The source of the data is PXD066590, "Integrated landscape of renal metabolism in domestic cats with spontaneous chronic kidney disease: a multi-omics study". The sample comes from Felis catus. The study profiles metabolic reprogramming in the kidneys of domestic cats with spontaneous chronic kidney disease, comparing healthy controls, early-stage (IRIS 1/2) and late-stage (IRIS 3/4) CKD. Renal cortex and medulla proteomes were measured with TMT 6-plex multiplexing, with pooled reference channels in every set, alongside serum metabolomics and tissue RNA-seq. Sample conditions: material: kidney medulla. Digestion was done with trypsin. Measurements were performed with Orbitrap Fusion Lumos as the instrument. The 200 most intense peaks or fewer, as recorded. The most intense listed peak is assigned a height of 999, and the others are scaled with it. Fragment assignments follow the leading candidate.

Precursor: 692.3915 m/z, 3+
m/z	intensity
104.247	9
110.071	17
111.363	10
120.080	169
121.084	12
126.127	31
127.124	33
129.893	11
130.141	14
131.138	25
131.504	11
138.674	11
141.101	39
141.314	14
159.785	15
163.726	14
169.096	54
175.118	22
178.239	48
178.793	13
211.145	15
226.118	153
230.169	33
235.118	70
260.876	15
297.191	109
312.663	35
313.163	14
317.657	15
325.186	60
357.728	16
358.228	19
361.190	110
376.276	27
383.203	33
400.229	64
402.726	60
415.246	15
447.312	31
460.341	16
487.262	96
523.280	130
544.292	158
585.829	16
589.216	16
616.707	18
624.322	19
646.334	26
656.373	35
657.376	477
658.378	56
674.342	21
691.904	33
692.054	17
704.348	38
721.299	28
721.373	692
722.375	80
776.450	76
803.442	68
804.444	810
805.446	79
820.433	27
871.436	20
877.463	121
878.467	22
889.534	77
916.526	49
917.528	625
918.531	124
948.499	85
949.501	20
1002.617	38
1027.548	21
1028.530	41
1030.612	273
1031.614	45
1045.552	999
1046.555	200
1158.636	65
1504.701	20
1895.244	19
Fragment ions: 175.118 = y1 +R, 400.229 = y3 +PQ, 487.262 = y4 +S, 624.322 = y5 +H, 312.663 = y5++, 721.373 = y6 +P, 361.190 = y6++, 820.433 = y7 +V, 877.463 = y8 +G, 948.499 = y9 +A, 1045.552 = y10 +P, 523.280 = y10++, 1158.636 = y11 +L, 358.228 = b1 +[TMT6plex]-Q, 415.246 = b2 +G, 544.292 = b3 +E, 657.376 = b4 +I, 804.444 = b5 +F, 917.528 = b6 +L, 1030.612 = b7 +L, 383.203 = y3-NH3, 704.348 = y6-NH3, 1027.548 = y10-H2O, 1028.530 = y10-NH3, 776.450 = a5, 889.534 = a6, 1002.617 = a7, 141.101 = int. PA-CO, 169.096 = int. PA, 211.145 = int. LP, 226.118 = int. PQ, 235.118 = int. PH, 325.186 = int. PAGV, 110.071 = imm(H), 120.080 = imm(F), 230.169 = intact tag, 126.127 = tag reporter, 127.124 = tag reporter, 130.141 = tag reporter, 131.138 = tag reporter, 121.084 = imm(F) isotope, 313.163 = y5++ isotope, 658.378 = b4 isotope, 722.375 = y6 isotope, 805.446 = b5 isotope, 878.467 = y8 isotope, 918.531 = b6 isotope, 949.501 = y9 isotope, 1031.614 = b7 isotope, 1046.555 = y10 isotope
Sequence: [TMT6plex]-QGEIFLLPAGVPHSPQR - confident
Theoretical neutral mass: 2074.1526 Da
Cleavages seen: 15 of 16
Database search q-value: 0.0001
Species: Felis catus